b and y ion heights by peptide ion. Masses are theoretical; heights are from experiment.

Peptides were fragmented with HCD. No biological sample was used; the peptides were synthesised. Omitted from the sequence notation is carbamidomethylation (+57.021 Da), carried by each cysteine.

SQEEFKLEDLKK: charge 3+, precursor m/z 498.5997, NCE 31
m/z=147.113 y=44 id=y1;
m/z=216.098 y=43 id=b2;
m/z=275.208 y=10 id=y2;
m/z=345.140 y=6 id=b3;
m/z=388.292 y=15 id=y3;
m/z=437.274 y=7 id=y7++;
m/z=503.319 y=9 id=y4;
m/z=510.808 y=29 id=y8++;
m/z=575.329 y=15 id=y9++;
m/z=632.361 y=14 id=y5;
m/z=639.851 y=100 id=y10++;
m/z=674.343 y=4 id=b11++;
m/z=703.880 y=7 id=y11++;
m/z=745.445 y=19 id=y6;
m/z=873.540 y=6 id=y7

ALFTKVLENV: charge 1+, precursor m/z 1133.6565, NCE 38
m/z=185.128 y=100 id=b2;
m/z=232.129 y=7 id=y2;
m/z=332.197 y=66 id=b3;
m/z=433.245 y=58 id=b4;
m/z=561.340 y=14 id=b5;
m/z=660.408 y=86 id=b6;
m/z=701.419 y=5 id=y6;
m/z=773.492 y=9 id=b7;
m/z=902.535 y=6 id=b8

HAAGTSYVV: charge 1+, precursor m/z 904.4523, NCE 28
m/z=209.103 y=38 id=b2;
m/z=280.140 y=31 id=b3;
m/z=525.242 y=40 id=b6;
m/z=688.305 y=79 id=b7;
m/z=787.373 y=100 id=b8

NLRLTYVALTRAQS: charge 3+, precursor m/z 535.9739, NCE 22
m/z=106.050 y=33 id=y1;
m/z=234.108 y=4 id=y2;
m/z=299.687 y=4 id=b5++;
m/z=305.146 y=5 id=y3;
m/z=338.193 y=16 id=y6++;
m/z=373.711 y=25 id=y7++;
m/z=381.219 y=24 id=b6++;
m/z=423.246 y=12 id=y8++;
m/z=430.753 y=44 id=b7++;
m/z=461.247 y=20 id=y4;
m/z=466.272 y=48 id=b8++;
m/z=522.814 y=15 id=b9++;
m/z=562.294 y=80 id=y5;
m/z=598.367 y=14 id=b5;
m/z=651.388 y=15 id=b11++;
m/z=675.378 y=73 id=y6;
m/z=686.907 y=28 id=b12++;
m/z=689.894 y=7 id=y12++;
m/z=746.416 y=100 id=y7;
m/z=750.936 y=45 id=b13++;
m/z=761.430 y=78 id=b6;
m/z=845.484 y=14 id=y8;
m/z=860.499 y=52 id=b7;
m/z=931.536 y=43 id=b8

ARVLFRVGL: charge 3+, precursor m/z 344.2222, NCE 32
m/z=132.102 y=45 id=y1;
m/z=189.123 y=8 id=y2;
m/z=228.146 y=87 id=b2;
m/z=327.214 y=75 id=b3;
m/z=372.237 y=74 id=b6++;
m/z=440.298 y=42 id=b4;
m/z=444.293 y=53 id=y4;
m/z=450.282 y=16 id=b8++;
m/z=587.366 y=21 id=b5;
m/z=591.361 y=100 id=y5